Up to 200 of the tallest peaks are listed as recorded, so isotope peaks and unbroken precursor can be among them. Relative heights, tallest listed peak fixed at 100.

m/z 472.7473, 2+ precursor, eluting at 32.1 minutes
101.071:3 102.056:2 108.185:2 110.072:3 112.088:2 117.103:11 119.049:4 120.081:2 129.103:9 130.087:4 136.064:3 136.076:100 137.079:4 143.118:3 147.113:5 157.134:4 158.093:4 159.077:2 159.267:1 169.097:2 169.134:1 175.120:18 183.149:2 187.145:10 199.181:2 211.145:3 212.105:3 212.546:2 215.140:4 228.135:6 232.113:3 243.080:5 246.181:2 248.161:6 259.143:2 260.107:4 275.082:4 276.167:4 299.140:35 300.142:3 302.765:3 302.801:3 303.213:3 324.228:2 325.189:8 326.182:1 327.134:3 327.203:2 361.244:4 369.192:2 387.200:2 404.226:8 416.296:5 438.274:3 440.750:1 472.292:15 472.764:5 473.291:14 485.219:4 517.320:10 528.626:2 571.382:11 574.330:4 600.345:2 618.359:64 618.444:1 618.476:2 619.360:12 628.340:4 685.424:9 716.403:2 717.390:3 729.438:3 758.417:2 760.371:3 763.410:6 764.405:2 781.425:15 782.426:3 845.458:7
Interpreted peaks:
175.120	y1 +R
276.167	y2 +T
404.226	y3 +Q
517.320	y4 +I
618.359	y5 +T
781.425	y6 +Y
327.134	b2 +YY
158.093	y1-NH3
259.143	y2-NH3
387.200	y3-NH3
600.345	y5-H2O
763.410	y6-H2O
299.140	a2
187.145	TI-CO internal
215.140	TI internal
101.071	Imm-Q
112.088	Imm-R-NH3
136.076	Imm-Y
137.079	Imm-Y iso1
300.142	a2 iso1
619.360	y5 iso1
782.426	y6 iso1
Candidates, best first:
* YYTIQTR | 0.99
Precursor mass error: +3.9 ppm
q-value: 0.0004
Observed mass: 943.480 Da
Residues the ladder does not order: none

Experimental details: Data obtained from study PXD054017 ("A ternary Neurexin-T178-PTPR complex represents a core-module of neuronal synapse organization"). The study's record names Mus musculus and Rattus norvegicus. The proteins were cleaved with trypsin. MS2 fragmentation method: HCD.